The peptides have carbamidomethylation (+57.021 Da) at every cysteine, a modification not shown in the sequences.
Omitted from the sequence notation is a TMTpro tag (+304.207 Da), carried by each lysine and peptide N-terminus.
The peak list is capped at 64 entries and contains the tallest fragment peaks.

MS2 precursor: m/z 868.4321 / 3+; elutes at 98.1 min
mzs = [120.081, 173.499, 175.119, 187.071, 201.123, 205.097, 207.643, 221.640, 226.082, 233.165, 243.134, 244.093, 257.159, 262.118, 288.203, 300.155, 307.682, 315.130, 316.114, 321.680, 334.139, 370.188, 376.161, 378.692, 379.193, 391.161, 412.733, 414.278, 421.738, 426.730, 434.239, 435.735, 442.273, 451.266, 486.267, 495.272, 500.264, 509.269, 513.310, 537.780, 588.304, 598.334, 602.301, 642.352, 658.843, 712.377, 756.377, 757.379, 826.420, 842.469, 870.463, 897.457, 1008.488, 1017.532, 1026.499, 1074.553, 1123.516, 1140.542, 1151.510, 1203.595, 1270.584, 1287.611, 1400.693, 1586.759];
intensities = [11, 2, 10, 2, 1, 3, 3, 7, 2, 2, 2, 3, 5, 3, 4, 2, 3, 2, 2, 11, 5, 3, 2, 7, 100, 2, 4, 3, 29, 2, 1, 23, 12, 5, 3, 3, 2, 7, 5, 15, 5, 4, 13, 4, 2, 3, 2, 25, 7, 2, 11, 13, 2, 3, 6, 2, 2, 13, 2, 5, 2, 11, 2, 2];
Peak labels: 175.12 (y1), 288.20 (y2), 451.27 (y3), 598.33 (y4), 712.38 (y5), 826.42 (y6), 897.46 (y7), 1026.50 (y8), 1140.54 (y9), 1287.61 (y10), 1400.69 (y11), 1586.76 (y13), 442.27 (b1), 221.64 (b1 2+), 513.31 (b2), 257.16 (b2 2+), 642.35 (b3), 321.68 (b3 2+), 757.38 (b4), 379.19 (b4 2+), 870.46 (b5), 435.74 (b5 2+), 1017.53 (b6), 509.27 (b6 2+), 1074.55 (b7), 537.78 (b7 2+), 1203.60 (b8), 602.30 (b8 2+), 658.84 (b9 2+), 434.24 (y3-NH3), 1008.49 (y8-H2O), 1123.52 (y9-NH3), 1270.58 (y10-NH3), 370.19 (b4-H2O 2+), 426.73 (b5-H2O 2+), 500.26 (b6-H2O 2+), 414.28 (a1), 842.47 (a5), 187.07 (internal-GE), 205.10 (internal-FG), 226.08 (internal-NE-H2O), 243.13 (internal-EL), 244.09 (internal-NE), 262.12 (internal-FN), 300.16 (internal-GEL), 315.13 (internal-NEA), 316.11 (internal-AED), 334.14 (internal-FGE), 376.16 (internal-NNF), 391.16 (internal-FNE), 120.08 (F immonium)
Peptide call: HAEDIFGELFNEANNFYIR
Confidence: 99%
Lower-ranked matches: none found
PTMs: only the fixed ones
Formula: C113[13C]7H172N28[15N]2O35
Calculated mass: 2602.2777 Da
Error: -1.2 ppm
Bond coverage: 18 of 18
Taxon: Rattus norvegicus

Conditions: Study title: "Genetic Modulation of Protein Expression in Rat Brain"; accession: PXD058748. Organism: Rattus norvegicus. The peptides come from proteins digested with trypsin. Setup: Orbitrap Fusion, HCD.